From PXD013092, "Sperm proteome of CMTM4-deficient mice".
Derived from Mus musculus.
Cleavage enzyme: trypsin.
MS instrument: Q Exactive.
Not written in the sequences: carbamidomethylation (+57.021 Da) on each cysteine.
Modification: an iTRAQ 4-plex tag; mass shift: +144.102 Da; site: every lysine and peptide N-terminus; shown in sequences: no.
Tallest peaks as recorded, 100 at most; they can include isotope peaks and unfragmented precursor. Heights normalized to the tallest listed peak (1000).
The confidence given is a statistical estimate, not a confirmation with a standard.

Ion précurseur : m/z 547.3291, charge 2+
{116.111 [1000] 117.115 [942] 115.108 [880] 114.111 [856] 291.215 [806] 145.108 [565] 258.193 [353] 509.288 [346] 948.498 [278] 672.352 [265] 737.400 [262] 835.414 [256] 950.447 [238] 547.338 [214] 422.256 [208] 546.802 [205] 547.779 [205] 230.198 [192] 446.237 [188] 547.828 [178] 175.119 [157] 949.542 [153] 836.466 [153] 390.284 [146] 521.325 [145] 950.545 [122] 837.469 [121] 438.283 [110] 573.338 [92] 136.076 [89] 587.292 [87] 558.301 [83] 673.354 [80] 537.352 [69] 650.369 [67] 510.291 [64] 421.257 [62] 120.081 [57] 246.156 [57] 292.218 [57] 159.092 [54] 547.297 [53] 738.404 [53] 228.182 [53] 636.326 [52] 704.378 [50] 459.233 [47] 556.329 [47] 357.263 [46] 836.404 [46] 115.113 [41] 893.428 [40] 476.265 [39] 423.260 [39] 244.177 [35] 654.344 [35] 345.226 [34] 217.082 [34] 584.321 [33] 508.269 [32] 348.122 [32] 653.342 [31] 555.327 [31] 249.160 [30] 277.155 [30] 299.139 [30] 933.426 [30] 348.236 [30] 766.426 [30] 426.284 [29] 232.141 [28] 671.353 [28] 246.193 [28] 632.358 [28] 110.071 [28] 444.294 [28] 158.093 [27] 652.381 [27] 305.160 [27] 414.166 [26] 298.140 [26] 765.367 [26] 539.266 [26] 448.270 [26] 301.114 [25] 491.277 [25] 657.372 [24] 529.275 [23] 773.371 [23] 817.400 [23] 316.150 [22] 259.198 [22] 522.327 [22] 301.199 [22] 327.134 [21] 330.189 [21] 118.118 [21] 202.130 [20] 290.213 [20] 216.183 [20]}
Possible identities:
1. LVSEMVK	high, 99%
Elemental formula: C43[13C]6H88N10[15N]2O13S
Calculated mass: 1092.6457 Da
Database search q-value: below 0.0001
Source protein: Serine/threonine-protein phosphatase 4 regulatory subunit 1 (Ppp4r1, Q8K2V1)
Location: 805-811
Organism: Mus musculus
Neutral mass: 1092.644 Da
Order not fixed by the main ion series: none
Labelled peaks: 291.215 = y1, 390.284 = y2, 521.325 = y3, 650.369 = y4, 737.400 = y5, 836.466 = y6, 258.193 = b1, 357.263 = b2, 444.294 = b3, 573.338 = b4, 704.378 = b5, 632.358 = y4-H2O, 426.284 = b3-H2O, 555.327 = b4-H2O, 230.198 = a1, 298.140 = VSE-H2O internal, 316.150 = VSE internal, 348.122 = SEM internal, 145.108 = cleaved tag, 114.111 = reporter, 115.108 = reporter, 115.113 = reporter, 116.111 = reporter, 117.115 = reporter, 118.118 = reporter isotope, 259.198 = b1 isotope, 292.218 = y1 isotope, 522.327 = y3 isotope, 738.404 = y5 isotope, 837.469 = y6 isotope